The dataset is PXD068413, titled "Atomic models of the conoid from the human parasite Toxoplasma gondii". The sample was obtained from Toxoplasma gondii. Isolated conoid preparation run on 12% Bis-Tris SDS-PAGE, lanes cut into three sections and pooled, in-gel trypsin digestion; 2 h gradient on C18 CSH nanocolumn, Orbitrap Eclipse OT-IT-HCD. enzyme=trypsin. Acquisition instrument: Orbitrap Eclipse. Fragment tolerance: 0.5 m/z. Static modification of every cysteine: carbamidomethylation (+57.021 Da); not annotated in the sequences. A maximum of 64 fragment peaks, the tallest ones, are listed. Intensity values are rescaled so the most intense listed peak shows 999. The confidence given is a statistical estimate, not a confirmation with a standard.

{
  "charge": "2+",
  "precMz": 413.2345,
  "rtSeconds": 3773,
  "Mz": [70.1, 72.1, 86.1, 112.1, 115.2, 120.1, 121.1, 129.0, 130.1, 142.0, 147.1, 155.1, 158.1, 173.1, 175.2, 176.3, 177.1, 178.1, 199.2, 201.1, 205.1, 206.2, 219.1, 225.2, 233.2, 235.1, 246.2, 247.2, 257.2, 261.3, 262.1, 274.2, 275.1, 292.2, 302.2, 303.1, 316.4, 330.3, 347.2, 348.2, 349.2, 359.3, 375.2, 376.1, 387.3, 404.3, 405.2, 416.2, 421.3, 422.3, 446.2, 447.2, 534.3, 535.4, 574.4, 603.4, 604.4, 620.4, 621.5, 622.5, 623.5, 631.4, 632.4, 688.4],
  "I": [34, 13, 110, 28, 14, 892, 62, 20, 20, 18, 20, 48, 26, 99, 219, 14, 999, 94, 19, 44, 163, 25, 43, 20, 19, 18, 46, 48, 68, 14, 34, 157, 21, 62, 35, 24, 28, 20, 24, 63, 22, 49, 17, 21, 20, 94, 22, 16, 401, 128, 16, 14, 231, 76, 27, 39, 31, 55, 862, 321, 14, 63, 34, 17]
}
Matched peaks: imm V = 72.1 | imm L/I = 86.1 | imm F = 120.1 | y1-NH3 = 158.1 | y1 = 175.2 | a2 = 177.1 | b2 = 205.1 | y2-NH3 = 257.2 | b3-H2O or y2 = 274.2 | b3 = 292.2 | b4-H2O = 387.3 | y3 = 421.3 | y3 isotope = 422.3 | y4 = 534.3 | y4 isotope = 535.4 | y5-H2O = 603.4 | y5 = 621.5 | y5 isotope = 622.5
ID: GFSLFVR - very high
Modifications: none
Formula: C40H60N10O9
Calculated mass: 824.4545 Da
Mass error: -0.0 ppm
Matched intensity: 76%
Cleavages seen: 4 of 6
Protein: Variable surface lipoprotein (TGME49_306350, S8EVK4)
Position in protein: 314-320
Protein's organism: Toxoplasma gondii
Observed mass: 824.454 Da
Order not fixed by the main ion series: G1-F2, F5-V6